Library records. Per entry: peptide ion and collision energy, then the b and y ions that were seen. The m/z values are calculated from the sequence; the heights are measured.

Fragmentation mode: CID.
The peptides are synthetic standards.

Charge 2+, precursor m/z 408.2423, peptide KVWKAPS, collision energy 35
203.103, Intensität 45 "y2"
228.171, Intensität 11 "b2"
274.140, Intensität 16 "y3"
344.195, Intensität 13 "y6^2+"
355.721, Intensität 26 "b6^2+"
402.235, Intensität 37 "y4"
414.250, Intensität 11 "b3"
542.345, Intensität 16 "b4"
588.314, Intensität 100 "y5"
613.382, Intensität 26 "b5"
687.382, Intensität 68 "y6"

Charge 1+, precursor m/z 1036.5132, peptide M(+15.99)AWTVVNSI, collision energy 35
333.177, Intensität 2 "y3"
405.159, Intensität 16 "b3"
432.245, Intensität 3 "y4"
506.207, Intensität 11 "b4"
531.314, Intensität 8 "y5"
605.275, Intensität 49 "b5"
632.361, Intensität 19 "y6"
704.344, Intensität 100 "b6"
818.441, Intensität 66 "y7"
889.478, Intensität 1 "y8"
905.419, Intensität 99 "b8"

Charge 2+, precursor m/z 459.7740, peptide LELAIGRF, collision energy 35
166.086, Intensität 9 "y1"
243.134, Intensität 68 "b2"
322.187, Intensität 3 "y2"
338.711, Intensität 8 "y6^2+"
356.218, Intensität 27 "b3"
377.235, Intensität 17 "b7^2+"
379.209, Intensität 54 "y3"
403.232, Intensität 2 "y7^2+"
427.255, Intensität 30 "b4"
492.293, Intensität 43 "y4"
540.339, Intensität 27 "b5"
563.330, Intensität 42 "y5"
597.361, Intensität 2 "b6"
676.414, Intensität 100 "y6"
753.462, Intensität 16 "b7"
805.457, Intensität 3 "y7"

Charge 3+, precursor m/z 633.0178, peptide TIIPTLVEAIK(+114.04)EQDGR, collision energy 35
215.139, Intensität 18 "b2"
232.140, Intensität 2 "y2"
328.223, Intensität 12 "b3"
423.707, Intensität 1 "y6^2+"
475.226, Intensität 1 "y4"
580.289, Intensität 1 "y9^2+"
604.269, Intensität 3 "y5"
711.914, Intensität 1 "b12^2+"
736.889, Intensität 2 "y12^2+"
785.415, Intensität 100 "y13^2+"
833.457, Intensität 3 "b14^2+"
841.957, Intensität 99 "y14^2+"
846.406, Intensität 1 "y6"
898.499, Intensität 1 "y15^2+"

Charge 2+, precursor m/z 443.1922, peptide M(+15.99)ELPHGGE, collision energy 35
148.060, Intensität 5 "y1"
205.082, Intensität 5 "y2"
248.611, Intensität 13 "y5^2+"
262.103, Intensität 10 "y3"
277.085, Intensität 40 "b2"
305.153, Intensität 4 "y6^2+"
312.644, Intensität 5 "b5^2+"
341.155, Intensität 2 "b6^2+"
369.666, Intensität 14 "b7^2+"
390.169, Intensität 70 "b3"
399.162, Intensität 17 "y4"
496.215, Intensität 100 "y5"
609.299, Intensität 77 "y6"
624.281, Intensität 25 "b5"
681.302, Intensität 4 "b6"
738.324, Intensität 12 "b7"